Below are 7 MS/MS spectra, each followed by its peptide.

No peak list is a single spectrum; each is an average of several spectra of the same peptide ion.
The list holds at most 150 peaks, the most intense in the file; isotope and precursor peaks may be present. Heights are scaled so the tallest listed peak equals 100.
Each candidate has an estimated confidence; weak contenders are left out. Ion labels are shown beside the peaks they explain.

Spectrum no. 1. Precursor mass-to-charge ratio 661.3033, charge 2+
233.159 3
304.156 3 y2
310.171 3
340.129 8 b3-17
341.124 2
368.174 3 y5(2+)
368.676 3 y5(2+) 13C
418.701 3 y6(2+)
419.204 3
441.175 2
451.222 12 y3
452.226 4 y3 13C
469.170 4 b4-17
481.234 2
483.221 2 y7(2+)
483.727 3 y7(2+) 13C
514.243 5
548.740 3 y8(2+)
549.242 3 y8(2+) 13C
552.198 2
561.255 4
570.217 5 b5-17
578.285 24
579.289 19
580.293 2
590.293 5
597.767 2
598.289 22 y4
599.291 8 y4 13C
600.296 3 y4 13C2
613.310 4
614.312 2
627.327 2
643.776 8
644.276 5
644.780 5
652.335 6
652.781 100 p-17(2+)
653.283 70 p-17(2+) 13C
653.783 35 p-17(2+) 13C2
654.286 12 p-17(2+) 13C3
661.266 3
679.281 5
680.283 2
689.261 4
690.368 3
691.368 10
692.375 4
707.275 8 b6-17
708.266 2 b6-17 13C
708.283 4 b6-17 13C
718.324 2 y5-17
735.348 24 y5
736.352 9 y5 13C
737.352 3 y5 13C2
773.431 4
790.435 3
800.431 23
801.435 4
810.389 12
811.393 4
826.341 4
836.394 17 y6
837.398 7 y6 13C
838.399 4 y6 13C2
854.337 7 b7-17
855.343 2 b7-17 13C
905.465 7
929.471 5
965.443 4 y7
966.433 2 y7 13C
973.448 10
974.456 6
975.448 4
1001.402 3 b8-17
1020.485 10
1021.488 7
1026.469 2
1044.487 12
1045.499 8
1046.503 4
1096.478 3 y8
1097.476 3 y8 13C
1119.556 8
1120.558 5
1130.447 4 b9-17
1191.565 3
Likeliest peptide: QPMETHFFER (very strong, 99%)
Explained intensity: 59%

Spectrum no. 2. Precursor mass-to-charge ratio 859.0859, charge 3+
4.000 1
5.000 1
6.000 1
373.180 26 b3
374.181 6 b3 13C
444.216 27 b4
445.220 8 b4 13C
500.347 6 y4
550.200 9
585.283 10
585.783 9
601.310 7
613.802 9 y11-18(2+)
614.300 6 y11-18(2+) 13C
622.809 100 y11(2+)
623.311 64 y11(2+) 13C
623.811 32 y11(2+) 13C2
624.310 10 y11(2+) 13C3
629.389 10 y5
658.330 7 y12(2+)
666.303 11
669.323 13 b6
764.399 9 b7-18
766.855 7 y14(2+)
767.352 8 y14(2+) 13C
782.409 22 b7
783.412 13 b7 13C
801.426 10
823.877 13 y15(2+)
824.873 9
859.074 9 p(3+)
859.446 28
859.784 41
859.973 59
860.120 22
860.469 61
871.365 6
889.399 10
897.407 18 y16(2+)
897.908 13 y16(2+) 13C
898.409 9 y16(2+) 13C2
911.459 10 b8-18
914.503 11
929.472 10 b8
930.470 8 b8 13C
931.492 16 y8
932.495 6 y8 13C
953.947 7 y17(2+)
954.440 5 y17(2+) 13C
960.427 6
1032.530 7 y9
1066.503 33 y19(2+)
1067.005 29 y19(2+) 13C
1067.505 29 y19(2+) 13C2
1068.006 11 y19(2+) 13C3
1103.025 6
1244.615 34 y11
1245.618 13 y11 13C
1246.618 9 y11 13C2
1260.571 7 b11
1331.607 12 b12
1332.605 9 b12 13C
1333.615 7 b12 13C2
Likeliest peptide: SVWAPQIFNC(cam)GAPDTGNMEVLLR (very strong, 99%)
Explained intensity: 69%

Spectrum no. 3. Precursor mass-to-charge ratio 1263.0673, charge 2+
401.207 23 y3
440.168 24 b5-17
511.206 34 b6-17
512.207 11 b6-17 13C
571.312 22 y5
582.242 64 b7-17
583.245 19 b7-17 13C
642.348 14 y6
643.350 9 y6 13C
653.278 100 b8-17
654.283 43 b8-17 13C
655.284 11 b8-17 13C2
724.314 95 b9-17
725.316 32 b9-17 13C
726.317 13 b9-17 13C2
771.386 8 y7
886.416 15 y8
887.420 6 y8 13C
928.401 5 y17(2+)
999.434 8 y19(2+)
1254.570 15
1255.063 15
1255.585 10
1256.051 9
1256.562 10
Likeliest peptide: QDAAAAAAAPADEEEEVDEAGIEPR (strong, 90%)
Explained intensity: 90%

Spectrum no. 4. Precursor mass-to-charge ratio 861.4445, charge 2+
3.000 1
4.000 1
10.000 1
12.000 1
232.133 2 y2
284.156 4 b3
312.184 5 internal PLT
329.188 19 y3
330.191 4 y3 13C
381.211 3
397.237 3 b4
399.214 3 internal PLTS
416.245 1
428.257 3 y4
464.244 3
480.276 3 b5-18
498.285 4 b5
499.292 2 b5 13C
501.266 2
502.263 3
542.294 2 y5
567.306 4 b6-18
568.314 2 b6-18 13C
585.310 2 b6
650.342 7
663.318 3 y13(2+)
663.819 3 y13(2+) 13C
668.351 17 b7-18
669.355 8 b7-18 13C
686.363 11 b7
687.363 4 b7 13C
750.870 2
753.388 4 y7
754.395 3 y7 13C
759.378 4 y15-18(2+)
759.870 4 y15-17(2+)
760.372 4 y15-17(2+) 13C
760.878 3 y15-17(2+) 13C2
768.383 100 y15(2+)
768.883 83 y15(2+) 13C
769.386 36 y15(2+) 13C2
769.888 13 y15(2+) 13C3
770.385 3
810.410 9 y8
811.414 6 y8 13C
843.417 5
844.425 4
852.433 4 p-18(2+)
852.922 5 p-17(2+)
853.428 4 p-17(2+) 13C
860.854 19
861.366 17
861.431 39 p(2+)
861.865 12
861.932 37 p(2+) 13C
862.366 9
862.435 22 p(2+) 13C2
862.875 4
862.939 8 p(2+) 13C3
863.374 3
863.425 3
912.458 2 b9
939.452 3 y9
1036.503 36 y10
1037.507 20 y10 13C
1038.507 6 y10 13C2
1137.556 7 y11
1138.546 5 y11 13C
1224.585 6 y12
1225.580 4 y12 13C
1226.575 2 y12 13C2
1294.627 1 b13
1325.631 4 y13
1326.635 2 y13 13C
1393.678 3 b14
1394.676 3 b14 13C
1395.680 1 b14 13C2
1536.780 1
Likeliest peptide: SVPLTSTPEGPNNVPGR (very strong, 99%)
Explained intensity: 86%

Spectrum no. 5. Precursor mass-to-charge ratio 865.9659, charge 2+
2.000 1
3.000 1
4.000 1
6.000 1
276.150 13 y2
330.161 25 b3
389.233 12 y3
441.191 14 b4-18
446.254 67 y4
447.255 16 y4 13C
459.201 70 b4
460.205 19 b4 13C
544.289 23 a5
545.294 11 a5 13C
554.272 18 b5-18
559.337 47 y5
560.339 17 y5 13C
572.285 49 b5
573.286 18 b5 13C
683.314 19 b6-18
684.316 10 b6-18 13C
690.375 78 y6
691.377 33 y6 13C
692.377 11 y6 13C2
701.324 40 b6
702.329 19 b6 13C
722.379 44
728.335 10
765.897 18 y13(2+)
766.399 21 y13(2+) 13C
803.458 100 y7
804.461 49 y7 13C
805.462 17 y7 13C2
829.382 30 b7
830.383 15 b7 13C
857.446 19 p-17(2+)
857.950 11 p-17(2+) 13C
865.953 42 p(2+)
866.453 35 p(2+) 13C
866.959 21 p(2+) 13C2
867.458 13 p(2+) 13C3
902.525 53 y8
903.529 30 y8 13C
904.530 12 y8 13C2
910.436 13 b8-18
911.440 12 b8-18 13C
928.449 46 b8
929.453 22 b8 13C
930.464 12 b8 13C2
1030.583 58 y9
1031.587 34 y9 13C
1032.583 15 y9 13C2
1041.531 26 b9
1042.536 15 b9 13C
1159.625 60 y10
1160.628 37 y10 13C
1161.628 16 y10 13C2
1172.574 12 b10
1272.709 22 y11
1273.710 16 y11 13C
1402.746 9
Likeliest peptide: SLEELEQVLMLGIEK (very strong, 99%)
Explained intensity: 96%

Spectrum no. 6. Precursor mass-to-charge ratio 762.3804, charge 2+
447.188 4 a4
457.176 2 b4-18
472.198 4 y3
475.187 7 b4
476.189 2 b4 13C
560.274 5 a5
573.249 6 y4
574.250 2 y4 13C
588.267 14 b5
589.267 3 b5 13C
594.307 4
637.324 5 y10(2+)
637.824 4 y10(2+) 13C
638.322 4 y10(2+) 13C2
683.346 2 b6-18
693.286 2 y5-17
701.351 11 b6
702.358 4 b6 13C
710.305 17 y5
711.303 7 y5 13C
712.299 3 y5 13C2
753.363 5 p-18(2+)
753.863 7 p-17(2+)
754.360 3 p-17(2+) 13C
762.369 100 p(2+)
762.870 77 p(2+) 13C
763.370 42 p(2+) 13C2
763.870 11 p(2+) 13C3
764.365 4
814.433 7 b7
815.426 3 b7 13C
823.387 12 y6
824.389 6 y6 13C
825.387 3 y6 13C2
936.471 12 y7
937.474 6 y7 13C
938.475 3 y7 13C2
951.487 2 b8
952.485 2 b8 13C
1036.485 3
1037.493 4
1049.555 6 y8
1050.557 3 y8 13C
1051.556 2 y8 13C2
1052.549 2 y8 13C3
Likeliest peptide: SYSHLLIHTC(cam)HR (very strong, 99%)
Explained intensity: 97%

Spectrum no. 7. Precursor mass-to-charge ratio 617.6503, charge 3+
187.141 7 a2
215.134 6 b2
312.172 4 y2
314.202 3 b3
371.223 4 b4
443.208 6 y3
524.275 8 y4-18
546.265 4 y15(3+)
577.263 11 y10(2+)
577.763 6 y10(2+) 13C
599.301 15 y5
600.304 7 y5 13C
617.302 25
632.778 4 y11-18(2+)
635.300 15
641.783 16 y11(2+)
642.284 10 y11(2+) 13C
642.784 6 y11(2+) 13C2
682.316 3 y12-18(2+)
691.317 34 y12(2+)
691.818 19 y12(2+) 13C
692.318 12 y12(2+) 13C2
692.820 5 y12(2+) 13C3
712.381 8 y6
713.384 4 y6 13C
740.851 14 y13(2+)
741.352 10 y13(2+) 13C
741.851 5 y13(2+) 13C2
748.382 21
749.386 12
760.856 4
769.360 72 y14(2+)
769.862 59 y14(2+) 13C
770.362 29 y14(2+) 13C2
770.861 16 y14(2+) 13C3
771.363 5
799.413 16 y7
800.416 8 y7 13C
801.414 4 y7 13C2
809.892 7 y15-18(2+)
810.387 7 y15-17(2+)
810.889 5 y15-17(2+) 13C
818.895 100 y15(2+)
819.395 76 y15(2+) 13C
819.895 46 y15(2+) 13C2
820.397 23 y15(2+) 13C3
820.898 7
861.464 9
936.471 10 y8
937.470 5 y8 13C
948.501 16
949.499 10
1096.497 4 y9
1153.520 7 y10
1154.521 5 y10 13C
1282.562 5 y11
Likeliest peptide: TIVGVVEGC(cam)HSLGVMHR (very strong, 99%)
Explained intensity: 85%

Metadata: Sample from Zea mays. Peptide fragmentation: CID.